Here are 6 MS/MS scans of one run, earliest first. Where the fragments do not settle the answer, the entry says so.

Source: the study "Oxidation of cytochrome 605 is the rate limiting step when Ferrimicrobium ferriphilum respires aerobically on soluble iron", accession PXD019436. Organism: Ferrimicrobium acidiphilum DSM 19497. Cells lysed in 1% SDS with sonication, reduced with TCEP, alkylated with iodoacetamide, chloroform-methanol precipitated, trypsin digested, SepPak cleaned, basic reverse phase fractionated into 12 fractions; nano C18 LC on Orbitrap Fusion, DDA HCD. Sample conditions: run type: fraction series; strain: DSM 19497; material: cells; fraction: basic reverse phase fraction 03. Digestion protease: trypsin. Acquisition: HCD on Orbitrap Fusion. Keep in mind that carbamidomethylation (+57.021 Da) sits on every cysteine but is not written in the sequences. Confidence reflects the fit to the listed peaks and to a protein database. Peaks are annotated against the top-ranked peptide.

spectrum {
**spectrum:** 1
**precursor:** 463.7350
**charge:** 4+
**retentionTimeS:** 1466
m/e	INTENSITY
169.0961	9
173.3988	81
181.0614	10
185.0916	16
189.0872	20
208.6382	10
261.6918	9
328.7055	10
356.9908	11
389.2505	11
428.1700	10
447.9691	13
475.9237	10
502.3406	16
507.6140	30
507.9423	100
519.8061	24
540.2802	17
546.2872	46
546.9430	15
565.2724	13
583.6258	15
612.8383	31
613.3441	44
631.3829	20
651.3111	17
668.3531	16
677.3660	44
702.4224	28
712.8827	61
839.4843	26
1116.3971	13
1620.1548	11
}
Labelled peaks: 189.09 [a2]; 389.25 [y3]; 428.17 [b4]; 502.34 [y4]; 507.94 [y14+++]; 519.81 [y9++]; 612.84 [y11++]; 613.34 [y11++ isotope]; 631.38 [y5]; 668.35 [y12-H2O++]; 677.37 [y12++]; 702.42 [y6]; 712.88 [y13++]; 839.48 [y7]
Candidate sequences:
1) SQ(+0.98)NPAQ(+0.98)ADKAHAEITLR (65%)
2) SQN(+0.98)PAQ(+0.98)ADKAHAEITLR (30%)
Too few site-determining ions to place the modification firmly.
Protein: Ribosome hibernation promoting factor (hpf, A0A0D8FUW9); Position in protein: 44-60; Observed mass: 1850.911 Da

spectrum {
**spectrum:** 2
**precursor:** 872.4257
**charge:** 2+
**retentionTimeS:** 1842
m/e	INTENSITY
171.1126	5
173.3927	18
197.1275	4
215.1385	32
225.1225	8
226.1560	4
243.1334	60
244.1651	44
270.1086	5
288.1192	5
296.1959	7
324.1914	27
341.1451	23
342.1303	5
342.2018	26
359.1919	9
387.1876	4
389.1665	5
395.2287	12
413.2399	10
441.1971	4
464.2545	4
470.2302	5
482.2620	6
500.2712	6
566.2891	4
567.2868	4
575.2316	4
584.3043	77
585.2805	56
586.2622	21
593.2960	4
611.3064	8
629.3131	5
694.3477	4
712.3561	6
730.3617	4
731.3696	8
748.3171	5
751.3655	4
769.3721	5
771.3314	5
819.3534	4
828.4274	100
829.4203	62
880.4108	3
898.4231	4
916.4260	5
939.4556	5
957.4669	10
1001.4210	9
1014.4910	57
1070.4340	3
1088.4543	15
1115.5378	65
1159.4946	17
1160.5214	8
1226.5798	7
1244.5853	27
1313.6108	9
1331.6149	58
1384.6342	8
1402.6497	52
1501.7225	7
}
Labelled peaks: 171.11 [int. VA]; 215.14 [a2]; 225.12 [b2-H2O]; 226.16 [y2-H2O]; 243.13 [b2]; 244.17 [y2]; 270.11 [int. ASE-H2O]; 288.12 [int. ASE]; 324.19 [b3-H2O]; 341.15 [int. PQD]; 342.20 [b3]; 359.19 [y3]; 387.19 [int. VASE]; 389.17 [int. ASET]; 395.23 [b4-H2O]; 413.24 [b4]; 470.23 [y4-NH3]; 482.26 [b5-H2O]; 500.27 [b5]; 566.29 [y5-H2O]; 584.30 [y5]; 611.31 [b6-H2O]; 629.31 [b6]; 712.36 [b7-H2O]; 730.36 [b7]; 731.37 [y6]; 751.37 [y14++]; 769.37 [b8-H2O]; 828.43 [y7]; 898.42 [b9-H2O]; 916.43 [b9]; 939.46 [y8-H2O]; 957.47 [y8]; 1014.49 [y9]; 1115.54 [y10]; 1226.58 [y11-H2O]; 1244.59 [y11]; 1313.61 [y12-H2O]; 1331.61 [y12]; 1384.63 [y13-H2O]; 1402.65 [y13]; 1501.72 [y14]
Candidate sequences:
1) ELVASETGQ(+0.98)PFPQDPK (99%)
Monoisotopic mass: 1742.8363 Da; Matched intensity: 76%; Protein: Pyruvate, phosphate dikinase (ppdK, A0A0D8FS54); Position in protein: 187-202; Observed mass: 1742.837 Da

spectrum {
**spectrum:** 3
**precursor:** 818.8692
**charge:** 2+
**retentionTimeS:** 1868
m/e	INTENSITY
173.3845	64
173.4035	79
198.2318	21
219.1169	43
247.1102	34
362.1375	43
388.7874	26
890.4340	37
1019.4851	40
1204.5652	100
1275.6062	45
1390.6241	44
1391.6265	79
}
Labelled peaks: 219.12 [a2]; 247.11 [b2]; 362.14 [b3]; 890.43 [y8]; 1019.49 [y9]; 1204.57 [y11]; 1275.61 [y12]; 1390.62 [y13]
Candidate sequences:
1) M(+15.99)VDAGQEQ(+0.98)EAMLAAR (40%)
Observed mass: 1635.724 Da

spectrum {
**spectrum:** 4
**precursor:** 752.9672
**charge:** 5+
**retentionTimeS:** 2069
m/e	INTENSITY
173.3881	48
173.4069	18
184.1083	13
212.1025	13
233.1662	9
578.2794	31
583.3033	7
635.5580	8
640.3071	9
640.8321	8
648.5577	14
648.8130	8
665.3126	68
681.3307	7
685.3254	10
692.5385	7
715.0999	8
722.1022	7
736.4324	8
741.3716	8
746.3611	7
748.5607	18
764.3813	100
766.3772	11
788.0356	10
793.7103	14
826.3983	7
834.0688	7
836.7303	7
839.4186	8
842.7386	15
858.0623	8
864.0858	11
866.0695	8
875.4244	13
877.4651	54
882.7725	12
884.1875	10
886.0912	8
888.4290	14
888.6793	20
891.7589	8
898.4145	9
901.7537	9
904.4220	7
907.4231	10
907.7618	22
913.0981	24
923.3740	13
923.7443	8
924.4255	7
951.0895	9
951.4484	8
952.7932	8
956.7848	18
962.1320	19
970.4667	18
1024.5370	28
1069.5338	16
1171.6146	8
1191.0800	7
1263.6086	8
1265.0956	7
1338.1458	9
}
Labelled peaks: 184.11 [a2]; 212.10 [b2]; 578.28 [y6]; 665.31 [y7]; 685.33 [y13-NH3++]; 741.37 [b15++]; 746.36 [y8-H2O]; 764.38 [y8]; 864.09 [b26+++]; 877.47 [y9]; 913.10 [b27+++]; 962.13 [b28+++]; 1024.54 [y10]; 1171.61 [y11]
Candidate sequences:
1) NPPAGSYHLGTIAMANTGKPHSN(+0.98)GSQFFIVSGTSGEK (40%)
2) NPPAGSYHLGTIAMANTGKPHSNGSQ(+0.98)FFIVSGTSGEK (10%)
3) NPPAGSYHLGTIAMAN(+0.98)TGKPHSNGSQFFIVSGTSGEK (5%)
Too few site-determining ions to place the modification firmly.
Observed mass: 3759.800 Da

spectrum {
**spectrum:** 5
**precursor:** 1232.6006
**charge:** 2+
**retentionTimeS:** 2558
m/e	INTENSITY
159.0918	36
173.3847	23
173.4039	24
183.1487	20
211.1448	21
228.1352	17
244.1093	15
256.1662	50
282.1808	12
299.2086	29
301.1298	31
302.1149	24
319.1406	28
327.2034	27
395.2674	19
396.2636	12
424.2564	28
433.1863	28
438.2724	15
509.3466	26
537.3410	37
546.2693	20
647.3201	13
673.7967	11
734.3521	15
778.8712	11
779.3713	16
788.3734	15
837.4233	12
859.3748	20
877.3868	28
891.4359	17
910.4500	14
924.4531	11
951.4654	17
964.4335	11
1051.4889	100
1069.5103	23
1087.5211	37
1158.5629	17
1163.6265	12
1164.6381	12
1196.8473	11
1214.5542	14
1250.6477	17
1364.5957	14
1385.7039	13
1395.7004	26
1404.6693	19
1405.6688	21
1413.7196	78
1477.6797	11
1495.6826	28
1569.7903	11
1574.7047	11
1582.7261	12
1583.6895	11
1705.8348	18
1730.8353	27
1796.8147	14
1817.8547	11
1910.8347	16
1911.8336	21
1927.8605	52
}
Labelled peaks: 159.09 [immonium W]; 183.15 [int. PL-CO]; 211.14 [int. PL]; 228.14 [int. GVA]; 244.11 [int. GW]; 256.17 [b3]; 282.18 [int. APL]; 299.21 [a4]; 301.13 [y2-H2O]; 302.11 [y2-NH3]; 319.14 [y2]; 327.20 [b4]; 396.26 [a5]; 424.26 [b5]; 433.19 [y4]; 509.35 [a6]; 537.34 [b6]; 546.27 [y5]; 647.32 [y6]; 734.35 [y7]; 964.43 [y18++]; 1051.49 [y10]; 1069.51 [y20++]; 1163.63 [b12]; 1164.64 [b12 isotope]; 1214.55 [y11]; 1250.65 [b13]; 1395.70 [b14-H2O]; 1413.72 [b14]; 1495.68 [y14]; 1730.84 [b17]; 1910.83 [y18-NH3]; 1911.83 [y18-NH3 isotope]; 1927.86 [y18]
Candidate sequences:
1) VGVAPLPTFSGHSYPGYSTIGGWN (99%)
Monoisotopic mass: 2463.1859 Da; Matched intensity: 66%; Protein: Putative ABC transporter-binding protein (FEAC_27220, A0A0D8FQH5); Position in protein: 308-331; Observed mass: 2463.187 Da; Cleavage: one end was not made by the enzyme

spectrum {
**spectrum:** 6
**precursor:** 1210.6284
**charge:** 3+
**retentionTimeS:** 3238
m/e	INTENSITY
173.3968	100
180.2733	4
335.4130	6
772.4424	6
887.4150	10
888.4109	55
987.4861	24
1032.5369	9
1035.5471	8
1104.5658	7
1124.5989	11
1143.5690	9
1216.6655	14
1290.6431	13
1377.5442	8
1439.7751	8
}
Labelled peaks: 888.41 [y9]; 987.49 [y10]; 1032.54 [b10]; 1143.57 [y12]; 1216.67 [b12]; 1290.64 [y13]
Candidate sequences:
1) EIVAAYGTNIAISPTIAGDLQQIFGVVPN(+0.98)GAEGSQK (45%)
2) EIVAAYGTNIAISPTIAGDLQQIFGVVPNGAEGSQ(+0.98)K (10%)
Too few site-determining ions to place the modification firmly.
Observed mass: 3628.863 Da